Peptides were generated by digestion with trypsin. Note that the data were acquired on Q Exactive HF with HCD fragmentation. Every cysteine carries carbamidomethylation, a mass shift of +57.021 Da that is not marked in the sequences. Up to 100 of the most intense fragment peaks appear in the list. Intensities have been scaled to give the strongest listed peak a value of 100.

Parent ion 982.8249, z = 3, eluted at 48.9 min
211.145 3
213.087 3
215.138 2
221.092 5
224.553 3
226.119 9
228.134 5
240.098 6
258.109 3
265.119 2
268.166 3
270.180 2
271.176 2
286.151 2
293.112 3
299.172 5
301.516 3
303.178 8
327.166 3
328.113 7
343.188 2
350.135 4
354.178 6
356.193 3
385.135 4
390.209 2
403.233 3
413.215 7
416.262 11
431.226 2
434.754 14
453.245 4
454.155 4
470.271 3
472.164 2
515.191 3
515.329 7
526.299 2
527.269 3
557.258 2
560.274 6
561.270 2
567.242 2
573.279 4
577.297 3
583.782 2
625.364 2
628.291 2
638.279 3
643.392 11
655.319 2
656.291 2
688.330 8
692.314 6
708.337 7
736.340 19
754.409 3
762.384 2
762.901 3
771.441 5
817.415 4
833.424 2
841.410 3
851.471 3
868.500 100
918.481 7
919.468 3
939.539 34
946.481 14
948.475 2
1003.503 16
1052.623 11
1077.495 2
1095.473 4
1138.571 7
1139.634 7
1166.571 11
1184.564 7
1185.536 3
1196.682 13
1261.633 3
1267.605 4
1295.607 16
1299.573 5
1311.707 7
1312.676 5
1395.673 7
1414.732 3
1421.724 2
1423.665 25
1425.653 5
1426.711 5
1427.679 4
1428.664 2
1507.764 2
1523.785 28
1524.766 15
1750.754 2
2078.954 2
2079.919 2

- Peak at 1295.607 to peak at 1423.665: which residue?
  The gap equals 128.058 and corresponds to glutamine (Q), which has a residue mass of 128.059.

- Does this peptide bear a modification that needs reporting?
  No, none to report.

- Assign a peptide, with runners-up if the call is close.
  WRETYPLGYEQPDDGSLAPQQVIQR
Match confidence: 98%

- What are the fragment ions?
  int PL at 211.15; int PD at 213.09; int GY at 221.09; int QP at 226.12; int QV at 228.13; int EQ-18 at 240.10; int EQ at 258.11; int TY at 265.12; int PLG at 268.17; y2-17 at 286.15; int YE at 293.11; y2 at 303.18; int PDD at 328.11; b2 at 343.19; int GYE at 350.14; int PQQ at 354.18; int QQV at 356.19; int PDDG at 385.14; y3 at 416.26; int YPLG at 431.23; y7^2 at 434.75; int PQQV at 453.25; y8^2 at 470.27; int PDDGS at 472.16; y4 at 515.33; int PLGYE at 560.27; b4 at 573.28; b9^2 at 583.78; y5 at 643.39; int PLGYEQ at 688.33; b5 at 736.34; y6-17 at 754.41; y14^2 at 762.38; y6 at 771.44; y15-18^2 at 817.42; y7-17 at 851.47; y7 at 868.50; a7 at 918.48; y8 at 939.54; b7 at 946.48; b8 at 1003.50; y9 at 1052.62; a9 at 1138.57; b9 at 1166.57; y11 at 1196.68; a10 at 1267.61; b10 at 1295.61; y12 at 1311.71; a11 at 1395.67; b11 at 1423.67; y13 at 1426.71; y14 at 1523.79; b14 at 1750.75; b18 at 2078.95

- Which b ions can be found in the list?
  b2, b4, b5, b7, b8, b9, b10, b11, b14 and b18.

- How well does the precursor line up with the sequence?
  Theoretical m/z = 982.8175, thus error = +7.5 ppm.

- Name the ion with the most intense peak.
  You are looking at y7 at m/z 868.500, which corresponds to the last 7 residues (PQQVIQR), charge 1+.

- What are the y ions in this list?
  y2, y3, y4, y5, y6, y7, y8, y9, y11, y12, y13 and y14.